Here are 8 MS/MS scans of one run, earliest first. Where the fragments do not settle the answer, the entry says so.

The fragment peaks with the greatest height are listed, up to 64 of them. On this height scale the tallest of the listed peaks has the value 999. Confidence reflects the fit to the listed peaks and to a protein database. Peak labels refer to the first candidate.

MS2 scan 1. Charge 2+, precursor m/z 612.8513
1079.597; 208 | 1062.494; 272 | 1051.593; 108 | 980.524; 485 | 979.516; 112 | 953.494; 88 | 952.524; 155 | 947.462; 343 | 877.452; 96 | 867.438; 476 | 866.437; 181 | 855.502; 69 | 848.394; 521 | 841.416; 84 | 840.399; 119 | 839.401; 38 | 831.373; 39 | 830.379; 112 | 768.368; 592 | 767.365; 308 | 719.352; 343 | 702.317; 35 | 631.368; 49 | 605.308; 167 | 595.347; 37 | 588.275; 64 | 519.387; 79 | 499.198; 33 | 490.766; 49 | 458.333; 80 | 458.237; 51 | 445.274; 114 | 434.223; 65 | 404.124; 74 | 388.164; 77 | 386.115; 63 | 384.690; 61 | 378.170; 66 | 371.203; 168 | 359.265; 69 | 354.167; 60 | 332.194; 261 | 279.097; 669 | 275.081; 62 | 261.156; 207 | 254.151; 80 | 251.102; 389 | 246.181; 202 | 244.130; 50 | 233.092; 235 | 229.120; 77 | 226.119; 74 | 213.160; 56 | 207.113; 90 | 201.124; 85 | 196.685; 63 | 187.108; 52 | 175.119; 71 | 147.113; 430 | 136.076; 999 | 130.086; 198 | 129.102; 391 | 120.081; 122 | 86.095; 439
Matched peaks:
y1: 147.113
y2: 246.181
y3: 359.265
y4: 458.333
b3: 371.203
b4: 458.237
b7: 767.365
b8: 866.437
b9: 979.516
y1-H2O: 129.102
y1-NH3: 130.086
imm. L/I: 86.095
Ranked matches:
1. RVDSPPDVLVK, 0.99
Elemental formula: C54H93N15O17
Precursor mass error: +0.5 ppm
Bond coverage: 6 of 10

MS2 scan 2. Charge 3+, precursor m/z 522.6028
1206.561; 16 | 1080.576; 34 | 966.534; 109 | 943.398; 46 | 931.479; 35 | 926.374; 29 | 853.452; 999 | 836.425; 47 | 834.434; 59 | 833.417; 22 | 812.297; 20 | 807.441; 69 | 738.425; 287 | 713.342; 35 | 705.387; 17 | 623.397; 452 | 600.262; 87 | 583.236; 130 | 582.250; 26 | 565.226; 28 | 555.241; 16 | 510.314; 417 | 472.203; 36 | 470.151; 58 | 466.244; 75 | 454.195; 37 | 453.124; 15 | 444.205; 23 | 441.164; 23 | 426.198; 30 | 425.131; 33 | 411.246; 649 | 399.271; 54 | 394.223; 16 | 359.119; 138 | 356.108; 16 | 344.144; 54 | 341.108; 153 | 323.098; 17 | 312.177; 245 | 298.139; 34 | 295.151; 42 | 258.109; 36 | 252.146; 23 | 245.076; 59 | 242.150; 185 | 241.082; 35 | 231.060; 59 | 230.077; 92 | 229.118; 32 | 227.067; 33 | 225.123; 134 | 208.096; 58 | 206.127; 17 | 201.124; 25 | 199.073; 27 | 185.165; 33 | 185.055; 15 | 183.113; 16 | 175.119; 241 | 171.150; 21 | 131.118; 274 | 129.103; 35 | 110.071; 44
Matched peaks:
y1: 175.119
y2: 312.177
y3: 411.246
y3^2: 206.127
y4: 510.314
y5: 623.397
y6: 738.425
y7: 853.452
y8: 966.534
y9: 1080.576
b2: 242.150
b5: 600.262
b6: 713.342
b8: 943.398
y2-NH3: 295.151
y3-NH3: 394.223
y7-NH3: 836.425
b2-NH3: 225.123
b5-H2O: 582.250
b5-NH3: 583.236
b8-NH3: 926.374
LN[Deamidated]-CO internal: 201.124
ED-H2O internal: 227.067
LN[Deamidated] internal: 229.118
DN internal: 230.077
N[Deamidated]D internal: 231.060
ED internal: 245.076
QE internal: 258.109
EDN-H2O internal: 341.108
LN[Deamidated]D internal: 344.144
EDN internal: 359.119
EDNL internal: 472.203
imm. H: 110.071
Ranked matches:
1. LQEDNLN[Deamidated]DLVVHR, 0.99
Elemental formula: C66H108N20O24
Precursor mass error: +1.3 ppm
Bond coverage: 10 of 12

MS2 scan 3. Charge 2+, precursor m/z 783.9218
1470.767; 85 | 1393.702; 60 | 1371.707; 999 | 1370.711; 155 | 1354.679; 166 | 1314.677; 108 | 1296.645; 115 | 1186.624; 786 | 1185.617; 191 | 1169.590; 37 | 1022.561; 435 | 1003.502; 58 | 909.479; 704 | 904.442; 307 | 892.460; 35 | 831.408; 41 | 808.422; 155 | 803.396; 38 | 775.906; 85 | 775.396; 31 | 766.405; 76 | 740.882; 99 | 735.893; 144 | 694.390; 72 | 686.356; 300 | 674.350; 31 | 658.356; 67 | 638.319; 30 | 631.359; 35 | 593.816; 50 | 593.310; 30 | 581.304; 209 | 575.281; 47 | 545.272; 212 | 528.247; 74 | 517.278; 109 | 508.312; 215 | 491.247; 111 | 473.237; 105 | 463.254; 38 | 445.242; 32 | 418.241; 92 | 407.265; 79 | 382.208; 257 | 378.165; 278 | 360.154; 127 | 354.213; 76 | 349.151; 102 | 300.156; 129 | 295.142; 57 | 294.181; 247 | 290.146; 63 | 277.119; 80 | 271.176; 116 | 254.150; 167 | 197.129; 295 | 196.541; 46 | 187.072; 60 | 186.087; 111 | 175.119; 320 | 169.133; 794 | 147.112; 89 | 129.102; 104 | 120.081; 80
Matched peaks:
y1: 175.119
y2: 290.146
y3: 418.241
y4: 581.304
y5: 694.390
y7: 909.479
y8: 1022.561
y9: 1185.617
y11: 1370.711
b2: 197.129
b3: 254.150
b4: 382.208
b5: 545.272
b6: 658.356
y7-NH3: 892.460
b5-NH3: 528.247
a2: 169.133
a4: 354.213
a5: 517.278
GQ internal: 186.087
GQY internal: 349.151
Ranked matches:
1. PVGQYITNIYKDR, 0.99
Elemental formula: C71H111N19O21
Precursor mass error: +5.6 ppm
Bond coverage: 10 of 12

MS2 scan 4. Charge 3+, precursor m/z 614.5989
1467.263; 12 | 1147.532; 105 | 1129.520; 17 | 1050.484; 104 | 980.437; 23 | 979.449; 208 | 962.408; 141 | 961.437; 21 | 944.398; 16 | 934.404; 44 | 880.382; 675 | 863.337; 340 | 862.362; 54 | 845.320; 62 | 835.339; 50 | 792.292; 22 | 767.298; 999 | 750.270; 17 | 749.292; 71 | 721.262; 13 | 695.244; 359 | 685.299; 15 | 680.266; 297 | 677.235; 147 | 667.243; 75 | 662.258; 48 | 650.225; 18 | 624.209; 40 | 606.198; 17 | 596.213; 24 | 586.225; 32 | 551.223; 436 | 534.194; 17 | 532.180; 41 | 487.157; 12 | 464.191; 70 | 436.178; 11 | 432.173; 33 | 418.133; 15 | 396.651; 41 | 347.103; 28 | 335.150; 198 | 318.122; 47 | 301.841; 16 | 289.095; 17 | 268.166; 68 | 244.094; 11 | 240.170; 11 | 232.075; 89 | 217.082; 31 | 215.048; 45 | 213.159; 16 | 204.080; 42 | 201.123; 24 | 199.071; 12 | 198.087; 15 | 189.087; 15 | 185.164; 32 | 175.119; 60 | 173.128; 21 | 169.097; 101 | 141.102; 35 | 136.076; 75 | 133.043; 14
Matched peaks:
y1: 175.119
y2: 335.150
y3: 464.191
y4: 551.223
y5: 680.266
y6: 767.298
y7: 880.382
y8: 979.449
y9: 1050.484
y10: 1147.532
b2: 232.075
b3: 289.095
b4: 418.133
b6: 532.180
b7: 695.244
b8: 792.292
b9: 863.337
b10: 962.408
y2-NH3: 318.122
y4-NH3: 534.194
y5-H2O: 662.258
y6-H2O: 749.292
y6-NH3: 750.270
y7-H2O: 862.362
y8-H2O: 961.437
y10-H2O: 1129.520
b7-H2O: 677.235
b9-H2O: 845.320
b10-H2O: 944.398
a2: 204.080
a9: 835.339
a10: 934.404
PA-CO internal: 141.102
PA internal: 169.097
LS-CO internal: 173.128
VL-CO internal: 185.164
SE-CO internal: 189.087
SE-H2O internal: 199.071
LS internal: 201.123
VL internal: 213.159
SE internal: 217.082
GEG internal: 244.094
PAV internal: 268.166
C[Carbamidomethyl]GE internal: 347.103
imm. C(cam): 133.043
imm. Y: 136.076
Ranked matches:
1. AC[Carbamidomethyl]GEGGYPAVLSESEC[Carbamidomethyl]R, 0.99
Elemental formula: C74H116N22O29S2
Precursor mass error: +1.6 ppm
Bond coverage: 14 of 16

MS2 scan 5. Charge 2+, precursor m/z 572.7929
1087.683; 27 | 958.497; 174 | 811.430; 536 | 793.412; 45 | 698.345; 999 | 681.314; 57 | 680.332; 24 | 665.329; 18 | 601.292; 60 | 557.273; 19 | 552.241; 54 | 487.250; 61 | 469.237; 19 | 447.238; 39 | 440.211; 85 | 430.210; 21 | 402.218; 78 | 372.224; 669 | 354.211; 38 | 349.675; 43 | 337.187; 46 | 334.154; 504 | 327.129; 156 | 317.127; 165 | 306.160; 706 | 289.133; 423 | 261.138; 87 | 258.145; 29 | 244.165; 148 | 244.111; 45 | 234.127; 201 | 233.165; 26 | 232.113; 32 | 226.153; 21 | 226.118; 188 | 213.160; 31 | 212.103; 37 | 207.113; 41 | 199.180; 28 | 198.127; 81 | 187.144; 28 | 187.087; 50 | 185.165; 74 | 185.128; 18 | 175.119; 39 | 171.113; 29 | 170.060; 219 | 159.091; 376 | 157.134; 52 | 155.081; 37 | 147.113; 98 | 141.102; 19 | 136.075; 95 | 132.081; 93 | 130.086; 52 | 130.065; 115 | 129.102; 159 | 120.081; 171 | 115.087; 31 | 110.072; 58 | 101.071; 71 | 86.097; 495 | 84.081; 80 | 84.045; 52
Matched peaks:
y1: 147.113
y3: 372.224
y4: 487.250
y5: 601.292
y6: 698.345
y6^2: 349.675
y7: 811.430
y8: 958.497
b2: 334.154
b3: 447.238
y1-H2O: 129.102
y1-NH3: 130.086
y2-NH3: 258.145
y3-H2O: 354.211
y4-H2O: 469.237
y6-H2O: 680.332
y6-NH3: 681.314
y7-H2O: 793.412
a2: 306.160
PN internal: 212.103
PQ internal: 226.118
PND internal: 327.129
LPND internal: 440.211
PNDPQ internal: 552.241
imm. Q-NH3: 84.045
imm. K-NH3: 84.081
imm. L/I: 86.097
imm. Q: 101.071
imm. F: 120.081
imm. W: 159.091
Ranked matches:
1. WFLPNDPQK, 0.99
Elemental formula: C55H77N13O14
Precursor mass error: -0.0 ppm
Bond coverage: 7 of 8

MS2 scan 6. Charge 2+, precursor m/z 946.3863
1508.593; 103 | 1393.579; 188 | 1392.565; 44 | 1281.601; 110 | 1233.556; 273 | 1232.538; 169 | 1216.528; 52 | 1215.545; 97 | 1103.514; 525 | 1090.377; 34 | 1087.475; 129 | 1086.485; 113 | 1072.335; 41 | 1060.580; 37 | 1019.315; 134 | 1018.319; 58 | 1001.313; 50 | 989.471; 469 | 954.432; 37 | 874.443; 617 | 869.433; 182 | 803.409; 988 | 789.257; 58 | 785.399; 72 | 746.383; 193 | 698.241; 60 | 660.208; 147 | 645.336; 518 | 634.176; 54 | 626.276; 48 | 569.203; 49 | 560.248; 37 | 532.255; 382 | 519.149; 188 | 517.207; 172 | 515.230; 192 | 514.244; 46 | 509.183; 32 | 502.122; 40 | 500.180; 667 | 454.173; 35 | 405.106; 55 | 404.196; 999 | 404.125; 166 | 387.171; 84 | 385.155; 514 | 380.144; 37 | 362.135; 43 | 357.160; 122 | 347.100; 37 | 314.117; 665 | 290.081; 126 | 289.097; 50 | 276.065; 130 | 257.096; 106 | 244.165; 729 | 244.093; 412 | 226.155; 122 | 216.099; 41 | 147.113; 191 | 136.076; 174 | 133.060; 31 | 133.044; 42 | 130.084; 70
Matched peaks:
y1: 147.113
y2: 244.165
y3: 404.196
y4: 532.255
y5: 645.336
y6: 746.383
y7: 803.409
y8: 874.443
y9: 989.471
y10: 1103.514
y11: 1232.538
b2: 257.096
b3: 314.117
b4: 385.155
b5: 500.180
b6: 660.208
b7: 789.257
b9: 1018.319
y1-NH3: 130.084
y2-H2O: 226.155
y3-NH3: 387.171
y4-H2O: 514.244
y4-NH3: 515.230
y7-H2O: 785.399
y10-NH3: 1086.485
y11-NH3: 1215.545
b10-NH3: 1072.335
a4: 357.160
EN-CO internal: 216.099
EN internal: 244.093
DC[Carbamidomethyl] internal: 276.065
QC[Carbamidomethyl] internal: 289.097
C[Carbamidomethyl]E internal: 290.081
ADC[Carbamidomethyl] internal: 347.100
C[Carbamidomethyl]EN internal: 404.125
DC[Carbamidomethyl]E internal: 405.106
DC[Carbamidomethyl]EN internal: 519.149
imm. C(cam): 133.044
Ranked matches:
1. C[Pyro-carbamidomethyl]LGADC[Carbamidomethyl]ENDAGTLQC[Carbamidomethyl]PK, 0.75

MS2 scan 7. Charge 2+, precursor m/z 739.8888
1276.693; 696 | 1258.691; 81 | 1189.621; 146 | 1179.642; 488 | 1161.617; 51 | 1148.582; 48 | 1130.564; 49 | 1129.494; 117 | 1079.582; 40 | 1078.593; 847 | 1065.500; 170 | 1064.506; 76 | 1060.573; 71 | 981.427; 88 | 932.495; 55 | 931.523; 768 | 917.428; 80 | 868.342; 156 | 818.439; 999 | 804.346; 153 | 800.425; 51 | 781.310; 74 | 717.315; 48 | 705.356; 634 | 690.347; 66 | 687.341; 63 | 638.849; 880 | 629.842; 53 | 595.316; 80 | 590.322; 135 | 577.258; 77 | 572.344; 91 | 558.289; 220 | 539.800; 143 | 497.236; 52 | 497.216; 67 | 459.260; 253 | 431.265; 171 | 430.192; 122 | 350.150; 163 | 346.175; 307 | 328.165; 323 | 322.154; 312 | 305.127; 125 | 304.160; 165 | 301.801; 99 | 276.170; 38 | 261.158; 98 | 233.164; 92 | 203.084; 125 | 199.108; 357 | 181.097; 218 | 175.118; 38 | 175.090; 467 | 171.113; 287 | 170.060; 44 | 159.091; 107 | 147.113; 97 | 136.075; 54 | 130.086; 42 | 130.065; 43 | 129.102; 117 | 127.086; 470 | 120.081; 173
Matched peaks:
y1: 147.113
y4: 430.192
y5: 558.289
y6: 705.356
y7: 818.439
y8: 931.523
y9: 1078.593
y9^2: 539.800
y10: 1179.642
y10^2: 590.322
y11: 1276.693
y11^2: 638.849
b2: 203.084
y1-H2O: 129.102
y1-NH3: 130.086
y6-H2O: 687.341
y7-H2O: 800.425
y9-H2O: 1060.573
y11-H2O: 1258.691
y11-H2O^2: 629.842
a2: 175.090
PT-CO internal: 171.113
PT-H2O internal: 181.097
PT internal: 199.108
FI-CO internal: 233.164
FI internal: 261.158
FK internal: 276.170
PTF-H2O internal: 328.165
PTF internal: 346.175
PTFI internal: 459.260
PTFII internal: 572.344
imm. F: 120.081
Ranked matches:
1. AMPTFIIFKD[Dehydrated]GEK, 0.80
2. AMPTFIIFKDGE[Dehydrated]K, 0.05
The fragments leave the site open.

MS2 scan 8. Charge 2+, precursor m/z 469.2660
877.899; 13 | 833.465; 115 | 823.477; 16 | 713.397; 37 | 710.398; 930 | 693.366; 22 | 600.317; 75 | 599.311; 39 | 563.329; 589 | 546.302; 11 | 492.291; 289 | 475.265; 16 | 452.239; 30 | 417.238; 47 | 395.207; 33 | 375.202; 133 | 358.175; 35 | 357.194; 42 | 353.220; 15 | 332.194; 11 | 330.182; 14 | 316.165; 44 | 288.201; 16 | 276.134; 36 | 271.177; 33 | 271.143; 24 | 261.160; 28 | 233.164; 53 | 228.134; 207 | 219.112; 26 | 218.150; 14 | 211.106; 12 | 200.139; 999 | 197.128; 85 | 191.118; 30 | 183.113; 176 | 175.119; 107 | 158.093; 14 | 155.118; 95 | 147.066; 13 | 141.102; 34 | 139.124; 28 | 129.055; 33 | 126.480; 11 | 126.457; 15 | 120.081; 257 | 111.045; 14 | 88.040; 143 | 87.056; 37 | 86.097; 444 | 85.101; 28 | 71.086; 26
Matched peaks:
y1: 175.119
y2: 288.201
y4: 492.291
y5: 563.329
y6: 710.398
y7: 823.477
b2: 228.134
b3: 375.202
y1-NH3: 158.093
y2-NH3: 271.177
y4-NH3: 475.265
y5-NH3: 546.302
y6-NH3: 693.366
b2-NH3: 211.106
b3-H2O: 357.194
b3-NH3: 358.175
a1: 87.056
a2: 200.139
FA-CO internal: 191.118
FA internal: 219.112
LF-CO internal: 233.164
LF internal: 261.160
FAG internal: 276.134
LFA internal: 332.194
imm. L/I: 86.097
imm. F: 120.081
Ranked matches:
1. NLFAGFLR, 0.99
Elemental formula: C45H68N12O10
Precursor mass error: -0.7 ppm
Bond coverage: 6 of 7

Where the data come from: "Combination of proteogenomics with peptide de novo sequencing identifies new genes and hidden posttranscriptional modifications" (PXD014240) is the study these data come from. Sample source (organism): Sordaria macrospora. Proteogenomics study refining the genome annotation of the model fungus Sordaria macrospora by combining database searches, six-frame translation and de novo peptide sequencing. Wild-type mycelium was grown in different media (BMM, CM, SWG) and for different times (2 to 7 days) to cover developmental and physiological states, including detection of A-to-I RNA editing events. Proteins were digested with trypsin.